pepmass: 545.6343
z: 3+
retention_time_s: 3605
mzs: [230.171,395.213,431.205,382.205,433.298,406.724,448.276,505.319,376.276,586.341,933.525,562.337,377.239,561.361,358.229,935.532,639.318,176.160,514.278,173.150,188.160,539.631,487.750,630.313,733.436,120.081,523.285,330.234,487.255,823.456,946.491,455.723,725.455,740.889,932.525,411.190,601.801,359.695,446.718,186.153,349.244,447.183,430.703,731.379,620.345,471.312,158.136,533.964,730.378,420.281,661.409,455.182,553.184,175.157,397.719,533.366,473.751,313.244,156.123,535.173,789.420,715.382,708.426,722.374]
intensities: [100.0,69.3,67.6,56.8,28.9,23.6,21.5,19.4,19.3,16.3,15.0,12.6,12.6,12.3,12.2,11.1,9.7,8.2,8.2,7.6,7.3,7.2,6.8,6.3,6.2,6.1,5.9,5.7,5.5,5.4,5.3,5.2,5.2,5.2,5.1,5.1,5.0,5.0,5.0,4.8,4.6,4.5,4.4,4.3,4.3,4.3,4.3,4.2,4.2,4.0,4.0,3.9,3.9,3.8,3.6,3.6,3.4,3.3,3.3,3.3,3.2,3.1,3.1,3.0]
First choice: no confident match
Precursor neutral mass: 1633.881 Da

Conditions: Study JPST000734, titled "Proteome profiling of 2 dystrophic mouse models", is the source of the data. The material is from Mus musculus. The sample: strain: C57BL/6 background; material: tibialis anterior muscle; health: mixed: healthy and Duchenne muscular dystrophy models; time: 16 weeks of age; multiplexed genotypes: wild type, mdx, mdx52 (3 mice each); fraction: IEF fraction 45. The proteins underwent trypsin digestion. The peptide ions were fragmented by HCD; the mass spectrometer was Q Exactive.